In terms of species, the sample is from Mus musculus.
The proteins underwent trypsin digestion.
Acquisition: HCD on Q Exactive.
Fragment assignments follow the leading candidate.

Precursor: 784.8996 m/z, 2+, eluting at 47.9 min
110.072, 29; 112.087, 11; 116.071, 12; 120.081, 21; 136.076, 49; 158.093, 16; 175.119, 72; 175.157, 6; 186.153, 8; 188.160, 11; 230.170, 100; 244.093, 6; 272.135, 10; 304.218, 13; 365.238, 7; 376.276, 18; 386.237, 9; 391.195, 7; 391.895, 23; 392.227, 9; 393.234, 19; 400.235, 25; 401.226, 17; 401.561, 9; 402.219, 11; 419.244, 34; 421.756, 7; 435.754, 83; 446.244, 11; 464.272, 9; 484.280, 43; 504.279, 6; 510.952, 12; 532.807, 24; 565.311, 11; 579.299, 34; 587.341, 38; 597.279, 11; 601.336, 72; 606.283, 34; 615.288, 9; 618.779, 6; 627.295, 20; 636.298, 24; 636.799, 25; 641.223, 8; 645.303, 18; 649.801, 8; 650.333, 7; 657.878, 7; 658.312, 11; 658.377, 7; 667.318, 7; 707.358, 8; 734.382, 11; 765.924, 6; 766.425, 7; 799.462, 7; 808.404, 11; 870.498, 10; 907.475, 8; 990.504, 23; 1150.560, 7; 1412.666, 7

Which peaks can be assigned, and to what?
* 175.119 = y1
* 419.244 = y3
* 990.504 = y9
* 393.234 = b1
* 464.272 = b2
* 579.299 = b3
* 650.333 = b4
* 707.358 = b5
* 808.404 = b6
* 907.475 = b7
* 1150.560 = b9
* 158.093 = y1-NH3
* 402.219 = y3-NH3
* 645.303 = y5-NH3
* 365.238 = a1
* 244.093 = internal DAG
* 112.087 = immonium R-NH3
* 136.076 = immonium Y
* 230.170 = whole tag

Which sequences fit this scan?
(+229.16)-YADAGTVQDMLR
Probability correct: 99%
Next best: -

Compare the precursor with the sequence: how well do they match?
Calculated m/z 784.9006 implies an error of -1.3 ppm.

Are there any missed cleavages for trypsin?
No site was missed.